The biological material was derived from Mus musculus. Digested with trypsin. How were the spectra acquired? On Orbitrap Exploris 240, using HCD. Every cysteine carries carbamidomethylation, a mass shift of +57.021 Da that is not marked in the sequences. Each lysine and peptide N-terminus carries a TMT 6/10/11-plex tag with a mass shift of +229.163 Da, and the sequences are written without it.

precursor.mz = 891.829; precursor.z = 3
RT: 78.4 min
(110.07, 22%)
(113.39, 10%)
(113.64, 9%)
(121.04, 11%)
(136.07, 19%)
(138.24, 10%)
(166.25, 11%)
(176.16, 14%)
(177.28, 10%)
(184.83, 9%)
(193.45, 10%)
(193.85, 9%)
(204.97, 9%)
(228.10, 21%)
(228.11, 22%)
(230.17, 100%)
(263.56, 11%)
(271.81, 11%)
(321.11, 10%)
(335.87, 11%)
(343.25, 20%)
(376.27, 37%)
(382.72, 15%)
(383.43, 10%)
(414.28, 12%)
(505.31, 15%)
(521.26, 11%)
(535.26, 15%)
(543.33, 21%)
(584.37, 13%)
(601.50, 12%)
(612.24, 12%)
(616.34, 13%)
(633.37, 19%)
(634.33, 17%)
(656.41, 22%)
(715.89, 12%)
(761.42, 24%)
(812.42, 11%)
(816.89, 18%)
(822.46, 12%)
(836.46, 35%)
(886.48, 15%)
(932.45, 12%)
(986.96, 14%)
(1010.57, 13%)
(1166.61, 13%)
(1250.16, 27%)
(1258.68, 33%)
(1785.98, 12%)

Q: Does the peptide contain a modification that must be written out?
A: Modifications to report: none.

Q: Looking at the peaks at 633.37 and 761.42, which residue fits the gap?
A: The peaks are 128.05 apart, matching glutamine (Q) with residue mass 128.06.

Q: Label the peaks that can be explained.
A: 230.17: cleaved tag | 343.25: b1 | 376.27: y1 | 414.28: b2 | 505.31: y2 | 543.33: b3 | 616.34: y3-NH3 | 633.37: y3 | 656.41: b4 | 715.89: b10²⁺ | 761.42: y4 | 836.46: b12²⁺ | 1010.57: b7-NH3

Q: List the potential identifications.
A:
* LAELSQRFQQLQLQQQEK: 99%